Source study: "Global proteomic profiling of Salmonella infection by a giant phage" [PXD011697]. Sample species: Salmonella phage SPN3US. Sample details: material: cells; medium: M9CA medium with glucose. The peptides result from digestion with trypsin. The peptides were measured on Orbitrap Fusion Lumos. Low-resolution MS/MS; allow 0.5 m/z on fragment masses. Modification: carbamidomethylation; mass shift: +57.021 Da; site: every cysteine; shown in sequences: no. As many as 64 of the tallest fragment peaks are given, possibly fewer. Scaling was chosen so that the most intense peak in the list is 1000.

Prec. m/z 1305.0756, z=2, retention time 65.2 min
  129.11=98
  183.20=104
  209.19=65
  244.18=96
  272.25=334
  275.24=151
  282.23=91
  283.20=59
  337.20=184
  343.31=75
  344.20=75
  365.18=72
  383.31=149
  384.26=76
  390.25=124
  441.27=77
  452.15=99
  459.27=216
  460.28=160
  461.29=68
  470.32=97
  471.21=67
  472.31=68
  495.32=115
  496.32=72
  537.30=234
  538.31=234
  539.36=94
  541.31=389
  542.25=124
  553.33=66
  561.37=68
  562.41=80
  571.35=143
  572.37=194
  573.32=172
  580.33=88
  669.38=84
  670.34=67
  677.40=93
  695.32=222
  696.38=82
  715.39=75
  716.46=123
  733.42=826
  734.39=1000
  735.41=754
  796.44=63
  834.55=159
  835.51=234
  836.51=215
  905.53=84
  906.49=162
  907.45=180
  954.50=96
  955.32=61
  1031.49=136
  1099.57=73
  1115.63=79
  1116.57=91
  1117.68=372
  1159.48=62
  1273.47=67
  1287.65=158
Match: (pyro)-QPQDKDTMFAFSM(ox)EGNNQPTAPR
Reliability: 0.75
Also possible: (pyro)-QPQDKDTM(ox)FAFSMEGNNQPTAPR - 0.25
These differ only in where the modification sits.
Interpreted peaks (first sequence): 272.25 = y2; 343.31 = y3; 541.31 = y5; 669.38 = y6; 954.50 = y9; 907.45 = y16²⁺; 209.19 = b2; 337.20 = b3; 452.15 = b4; 580.33 = b5; 695.32 = b6; 796.44 = b7; 562.41 = b5-H2O; 677.40 = b6-H2O; 1117.68 = a10; 542.25 = y5+i; 696.38 = b6+i; 955.32 = y9+i